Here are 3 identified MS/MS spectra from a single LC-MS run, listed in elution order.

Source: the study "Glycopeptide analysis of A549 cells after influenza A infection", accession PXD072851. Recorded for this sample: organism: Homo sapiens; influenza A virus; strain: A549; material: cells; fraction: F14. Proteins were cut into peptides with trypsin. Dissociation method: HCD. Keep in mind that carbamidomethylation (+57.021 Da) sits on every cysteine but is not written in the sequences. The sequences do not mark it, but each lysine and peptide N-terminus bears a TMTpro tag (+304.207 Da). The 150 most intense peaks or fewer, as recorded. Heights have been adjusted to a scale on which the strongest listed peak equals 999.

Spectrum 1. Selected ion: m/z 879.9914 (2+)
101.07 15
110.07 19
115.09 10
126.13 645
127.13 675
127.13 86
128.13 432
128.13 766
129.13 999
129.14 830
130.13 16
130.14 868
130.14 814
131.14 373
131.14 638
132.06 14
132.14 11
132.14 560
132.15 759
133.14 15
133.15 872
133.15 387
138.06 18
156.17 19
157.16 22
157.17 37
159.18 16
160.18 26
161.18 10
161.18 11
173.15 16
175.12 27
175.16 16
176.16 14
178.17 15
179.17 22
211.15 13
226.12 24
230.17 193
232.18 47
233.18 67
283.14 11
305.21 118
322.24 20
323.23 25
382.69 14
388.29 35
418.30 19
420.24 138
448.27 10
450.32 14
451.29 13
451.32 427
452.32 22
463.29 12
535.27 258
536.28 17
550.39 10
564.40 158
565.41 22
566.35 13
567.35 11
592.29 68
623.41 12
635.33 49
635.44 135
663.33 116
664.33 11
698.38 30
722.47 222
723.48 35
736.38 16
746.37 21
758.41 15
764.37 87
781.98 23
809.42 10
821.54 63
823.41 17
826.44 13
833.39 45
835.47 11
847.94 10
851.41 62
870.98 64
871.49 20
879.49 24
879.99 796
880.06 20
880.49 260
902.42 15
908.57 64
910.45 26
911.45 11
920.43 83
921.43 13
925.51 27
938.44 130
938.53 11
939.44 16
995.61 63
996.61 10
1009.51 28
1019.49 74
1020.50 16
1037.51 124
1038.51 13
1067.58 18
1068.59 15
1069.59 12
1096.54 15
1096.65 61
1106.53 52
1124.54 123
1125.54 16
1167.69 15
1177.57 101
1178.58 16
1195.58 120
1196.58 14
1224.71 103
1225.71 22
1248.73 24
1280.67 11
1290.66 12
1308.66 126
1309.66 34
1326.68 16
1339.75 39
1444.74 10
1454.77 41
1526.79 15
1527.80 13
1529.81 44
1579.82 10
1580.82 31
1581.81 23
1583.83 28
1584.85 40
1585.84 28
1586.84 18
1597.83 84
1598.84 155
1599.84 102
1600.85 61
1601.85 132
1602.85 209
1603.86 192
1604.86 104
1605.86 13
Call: DDGATSSVSALK
Confidence in the match: 0.99
Molecular formula: C62[13C]14H129N15[15N]4O27 | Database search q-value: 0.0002
Annotated peaks: 451.32: y1, 564.40: y2, 635.44: y3, 722.47: y4, 821.54: y5, 908.57: y6, 995.61: y7, 1096.65: y8, 1167.69: y9, 1224.71: y10, 1339.75: y11, 420.24: b1, 535.27: b2, 592.29: b3, 663.33: b4, 764.37: b5, 851.41: b6, 938.44: b7, 1037.51: b8, 1124.54: b9, 1195.58: b10, 1308.66: b11, 746.37: b5-H2O, 833.39: b6-H2O, 920.43: b7-H2O, 1019.49: b8-H2O, 1106.53: b9-H2O, 1177.57: b10-H2O, 1290.66: b11-H2O, 635.33: a4, 736.38: a5, 823.41: a6, 910.45: a7, 1009.51: a8, 1096.54: a9, 1280.67: a11, 870.98: prec-H2O++, 879.99: prec++, 305.21: intact tag, 126.13: reporter ion, 127.13: reporter ion, 127.13: reporter ion, 128.13: reporter ion, 128.13: reporter ion, 129.13: reporter ion, 129.14: reporter ion, 130.13: reporter ion, 130.14: reporter ion, 130.14: reporter ion, 131.14: reporter ion, 131.14: reporter ion, 132.14: reporter ion, 132.14: reporter ion, 132.15: reporter ion, 133.14: reporter ion, 133.15: reporter ion, 133.15: reporter ion, 452.32: y1 M+1, 536.28: b2 M+1, 565.41: y2 M+1, 664.33: b4 M+1, 723.48: y4 M+1, 871.49: prec-H2O++ M+1, 880.49: prec++ M+1, 911.45: a7 M+1, 921.43: b7-H2O M+1, 939.44: b7 M+1, 996.61: y7 M+1, 1020.50: b8-H2O M+1, 1038.51: b8 M+1, 1125.54: b9 M+1, 1178.58: b10-H2O M+1, 1196.58: b10 M+1, 1225.71: y10 M+1, 1309.66: b11 M+1

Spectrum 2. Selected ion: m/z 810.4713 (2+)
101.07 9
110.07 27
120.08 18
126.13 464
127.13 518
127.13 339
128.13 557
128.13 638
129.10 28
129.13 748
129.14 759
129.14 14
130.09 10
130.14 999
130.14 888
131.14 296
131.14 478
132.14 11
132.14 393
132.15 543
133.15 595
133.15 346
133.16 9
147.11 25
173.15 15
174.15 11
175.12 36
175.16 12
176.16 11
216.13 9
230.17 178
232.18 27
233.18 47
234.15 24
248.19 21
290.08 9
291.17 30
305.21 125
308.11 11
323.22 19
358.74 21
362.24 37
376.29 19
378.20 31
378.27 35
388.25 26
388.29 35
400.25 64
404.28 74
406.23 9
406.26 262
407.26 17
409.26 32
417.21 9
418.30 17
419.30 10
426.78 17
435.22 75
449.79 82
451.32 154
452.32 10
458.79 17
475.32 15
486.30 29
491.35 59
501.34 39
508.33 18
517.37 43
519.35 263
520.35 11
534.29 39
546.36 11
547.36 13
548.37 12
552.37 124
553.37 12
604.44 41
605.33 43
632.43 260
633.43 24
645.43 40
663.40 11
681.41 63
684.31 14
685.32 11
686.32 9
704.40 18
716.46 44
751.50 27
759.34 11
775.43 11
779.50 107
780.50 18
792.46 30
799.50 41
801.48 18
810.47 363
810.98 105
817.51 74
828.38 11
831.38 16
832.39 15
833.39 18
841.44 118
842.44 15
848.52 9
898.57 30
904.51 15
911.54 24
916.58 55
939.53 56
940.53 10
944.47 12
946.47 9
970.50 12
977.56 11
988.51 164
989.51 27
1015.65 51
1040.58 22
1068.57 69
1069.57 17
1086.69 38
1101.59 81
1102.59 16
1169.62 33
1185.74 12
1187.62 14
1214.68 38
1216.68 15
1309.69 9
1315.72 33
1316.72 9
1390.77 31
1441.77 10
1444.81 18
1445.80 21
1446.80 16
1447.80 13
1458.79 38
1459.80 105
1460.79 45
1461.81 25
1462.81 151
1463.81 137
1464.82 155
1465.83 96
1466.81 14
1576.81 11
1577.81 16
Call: TIIFCETK
Confidence in the match: 0.99
Molecular formula: C61[13C]14H124N12[15N]4O20S | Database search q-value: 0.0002
Annotated peaks: 451.32: y1, 552.37: y2, 681.41: y3, 841.44: y4, 988.51: y5, 1101.59: y6, 1214.68: y7, 406.26: b1, 519.35: b2, 632.43: b3, 779.50: b4, 939.53: b5, 1068.57: b6, 1169.62: b7, 663.40: y3-H2O, 970.50: y5-H2O, 501.34: b2-H2O, 378.27: a1, 491.35: a2, 604.44: a3, 751.50: a4, 911.54: a5, 1040.58: a6, 810.47: prec++, 290.08: int. CE, 308.11: int. FC, 120.08: immonium F, 305.21: intact tag, 126.13: reporter ion, 127.13: reporter ion, 127.13: reporter ion, 128.13: reporter ion, 128.13: reporter ion, 129.13: reporter ion, 129.14: reporter ion, 129.14: reporter ion, 130.14: reporter ion, 130.14: reporter ion, 131.14: reporter ion, 131.14: reporter ion, 132.14: reporter ion, 132.14: reporter ion, 132.15: reporter ion, 133.15: reporter ion, 133.15: reporter ion, 133.16: reporter ion, 407.26: b1 M+1, 452.32: y1 M+1, 520.35: b2 M+1, 553.37: y2 M+1, 633.43: b3 M+1, 780.50: b4 M+1, 810.98: prec++ M+1, 842.44: y4 M+1, 940.53: b5 M+1, 989.51: y5 M+1, 1069.57: b6 M+1, 1102.59: y6 M+1

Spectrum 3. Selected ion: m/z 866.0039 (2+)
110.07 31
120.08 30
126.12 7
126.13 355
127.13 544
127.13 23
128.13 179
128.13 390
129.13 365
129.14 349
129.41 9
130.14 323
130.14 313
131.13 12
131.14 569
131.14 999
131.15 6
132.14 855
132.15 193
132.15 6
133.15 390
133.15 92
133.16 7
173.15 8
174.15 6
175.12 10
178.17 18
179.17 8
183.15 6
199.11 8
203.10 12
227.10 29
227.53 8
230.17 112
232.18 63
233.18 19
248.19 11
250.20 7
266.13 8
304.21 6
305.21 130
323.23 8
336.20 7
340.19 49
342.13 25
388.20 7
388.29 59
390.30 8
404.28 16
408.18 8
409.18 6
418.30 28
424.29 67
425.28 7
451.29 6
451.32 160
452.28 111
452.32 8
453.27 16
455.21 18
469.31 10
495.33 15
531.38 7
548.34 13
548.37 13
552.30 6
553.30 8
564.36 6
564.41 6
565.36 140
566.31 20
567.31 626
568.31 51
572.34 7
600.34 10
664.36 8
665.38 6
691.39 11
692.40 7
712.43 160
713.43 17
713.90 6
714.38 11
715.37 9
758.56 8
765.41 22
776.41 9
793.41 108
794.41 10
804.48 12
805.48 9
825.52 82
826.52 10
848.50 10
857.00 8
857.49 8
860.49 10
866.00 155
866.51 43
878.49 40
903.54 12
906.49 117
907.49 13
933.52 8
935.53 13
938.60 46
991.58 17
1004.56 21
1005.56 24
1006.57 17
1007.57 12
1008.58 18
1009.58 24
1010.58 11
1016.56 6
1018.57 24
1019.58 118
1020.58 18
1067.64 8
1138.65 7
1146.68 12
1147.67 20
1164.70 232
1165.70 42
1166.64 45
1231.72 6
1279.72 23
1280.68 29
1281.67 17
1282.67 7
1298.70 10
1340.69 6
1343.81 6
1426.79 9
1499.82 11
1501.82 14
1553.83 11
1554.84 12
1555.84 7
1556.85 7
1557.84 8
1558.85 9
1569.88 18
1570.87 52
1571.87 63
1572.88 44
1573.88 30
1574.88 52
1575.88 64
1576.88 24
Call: FDPELLFNK
Confidence in the match: 0.99
Molecular formula: C70[13C]14H129N13[15N]4O21 | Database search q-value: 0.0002
Annotated peaks: 451.32: y1, 565.36: y2, 712.43: y3, 825.52: y4, 938.60: y5, 1067.64: y6, 1164.70: y7, 1279.72: y8, 452.28: b1, 567.31: b2, 664.36: b3, 793.41: b4, 906.49: b5, 1019.58: b6, 1166.64: b7, 1280.68: b8, 548.34: y2-NH3, 1146.68: y7-H2O, 1147.67: y7-NH3, 424.29: a1, 765.41: a4, 878.49: a5, 991.58: a6, 1138.65: a7, 857.00: prec-H2O++, 866.00: prec++, 199.11: int. PE-CO, 227.10: int. PE, 340.19: int. PEL, 342.13: int. DPE, 453.27: int. PELL, 455.21: int. DPEL, 600.34: int. PELLF, 714.38: int. PELLFN, 120.08: immonium F, 305.21: intact tag, 126.12: reporter ion, 126.13: reporter ion, 127.13: reporter ion, 127.13: reporter ion, 128.13: reporter ion, 128.13: reporter ion, 129.13: reporter ion, 129.14: reporter ion, 130.14: reporter ion, 130.14: reporter ion, 131.13: reporter ion, 131.14: reporter ion, 131.14: reporter ion, 132.14: reporter ion, 132.15: reporter ion, 132.15: reporter ion, 133.15: reporter ion, 133.15: reporter ion, 133.16: reporter ion, 452.32: y1 M+1, 568.31: b2 M+1, 713.43: y3 M+1, 794.41: b4 M+1, 826.52: y4 M+1, 866.51: prec++ M+1, 907.49: b5 M+1, 1020.58: b6 M+1, 1165.70: y7 M+1